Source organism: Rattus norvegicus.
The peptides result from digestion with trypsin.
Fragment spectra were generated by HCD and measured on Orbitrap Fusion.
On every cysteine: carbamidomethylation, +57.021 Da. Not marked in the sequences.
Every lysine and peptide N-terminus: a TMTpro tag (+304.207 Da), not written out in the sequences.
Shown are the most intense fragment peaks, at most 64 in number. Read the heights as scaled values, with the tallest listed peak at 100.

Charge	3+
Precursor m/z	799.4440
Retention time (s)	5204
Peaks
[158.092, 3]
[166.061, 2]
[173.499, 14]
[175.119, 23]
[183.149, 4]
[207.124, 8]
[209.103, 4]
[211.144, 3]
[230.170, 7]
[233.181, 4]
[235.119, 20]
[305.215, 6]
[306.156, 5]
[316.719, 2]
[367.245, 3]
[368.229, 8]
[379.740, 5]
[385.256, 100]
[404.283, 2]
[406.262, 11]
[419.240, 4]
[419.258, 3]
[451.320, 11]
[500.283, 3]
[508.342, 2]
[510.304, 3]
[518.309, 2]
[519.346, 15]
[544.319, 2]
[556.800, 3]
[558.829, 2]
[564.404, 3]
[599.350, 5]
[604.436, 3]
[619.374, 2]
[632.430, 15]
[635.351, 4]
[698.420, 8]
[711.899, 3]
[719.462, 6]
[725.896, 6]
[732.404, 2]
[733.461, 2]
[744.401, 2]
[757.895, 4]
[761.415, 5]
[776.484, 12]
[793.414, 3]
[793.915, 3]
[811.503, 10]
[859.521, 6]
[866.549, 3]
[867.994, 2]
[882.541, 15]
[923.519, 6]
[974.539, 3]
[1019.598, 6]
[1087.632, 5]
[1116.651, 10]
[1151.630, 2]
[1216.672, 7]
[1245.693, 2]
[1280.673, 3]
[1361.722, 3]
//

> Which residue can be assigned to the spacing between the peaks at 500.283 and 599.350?
The difference is 99.067, which corresponds to valine (V), residue mass 99.068.

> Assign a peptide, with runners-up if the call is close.
TLISGM[Oxidation]IDEPHAIVVDPLR
Match probability: 99%

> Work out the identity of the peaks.
- y3, 385.256
- y1, 175.119
- int. PH, 235.119
- y8, 882.541
- b3, 632.430
- b2, 519.346
- b5, 776.484
- b1, 406.262
- y7, 811.503
- y10, 1116.651
- int. PH-CO, 207.124
- y6, 698.420
- y3-NH3, 368.229
- b9-CH4SO, 1216.672
- b6, 923.519
- b6-CH4SO, 859.521
- b4, 719.462
- y9, 1019.598
- cleaved tag, 305.215
- int. PHA, 306.156
- y5, 599.350
- b8-CH4SO, 1087.632
- int. PL-CO, 183.149
- int. PHAI, 419.240
- b11²⁺, 757.895
- int. HA, 209.103
- y9²⁺, 510.304
- y3-H2O, 367.245
- int. PL, 211.144
- a3, 604.436
- b12²⁺ M+1, 793.915
- y1-NH3, 158.092
- b12²⁺, 793.414
- y4, 500.283
- b9, 1280.673
- b8, 1151.630
- y10²⁺, 558.829
- y11, 1245.693
- int. PHAIV, 518.309

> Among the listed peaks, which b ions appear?
b1, b2, b3, b4, b5, b6, b8, b9, b11 and b12.

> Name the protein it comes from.
Prolow-density lipoprotein receptor-related protein 1 (Lrp1, G3V928), residues 3995 to 4013.